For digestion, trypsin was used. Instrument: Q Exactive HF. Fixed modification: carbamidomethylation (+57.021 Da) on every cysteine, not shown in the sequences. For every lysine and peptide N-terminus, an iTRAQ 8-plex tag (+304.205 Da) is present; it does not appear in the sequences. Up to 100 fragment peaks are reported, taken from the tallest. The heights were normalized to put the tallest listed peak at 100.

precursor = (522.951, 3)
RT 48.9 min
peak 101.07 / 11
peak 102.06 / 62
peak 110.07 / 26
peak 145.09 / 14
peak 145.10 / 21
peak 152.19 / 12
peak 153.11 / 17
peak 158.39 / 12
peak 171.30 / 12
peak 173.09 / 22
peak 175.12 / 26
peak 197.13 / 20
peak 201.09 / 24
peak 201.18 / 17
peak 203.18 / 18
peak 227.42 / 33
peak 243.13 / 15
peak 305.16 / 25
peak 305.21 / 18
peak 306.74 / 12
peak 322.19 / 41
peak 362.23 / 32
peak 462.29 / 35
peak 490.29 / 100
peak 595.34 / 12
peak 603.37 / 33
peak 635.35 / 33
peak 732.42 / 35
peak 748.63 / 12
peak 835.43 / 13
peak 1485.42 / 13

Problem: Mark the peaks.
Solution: 175.12 [y1], 322.19 [y2], 635.35 [y5], 835.43 [y7], 362.23 [b1], 490.29 [b2], 603.37 [b3], 732.42 [b4], 305.16 [y2-NH3], 462.29 [a2], 173.09 [EA-CO internal], 201.09 [EA internal], 243.13 [LE internal], 101.07 [imm(Q)], 102.06 [imm(E)]

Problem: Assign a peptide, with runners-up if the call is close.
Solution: GQLEAELAEFR
Conf.: 99%
Not ruled out: none found

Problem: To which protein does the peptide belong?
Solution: Nesprin-3 (SYNE3, A0A452EF11), residues 338 to 348 (other genes whose proteins hold it: 1).

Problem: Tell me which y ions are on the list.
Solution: y1, y2, y5 and y7.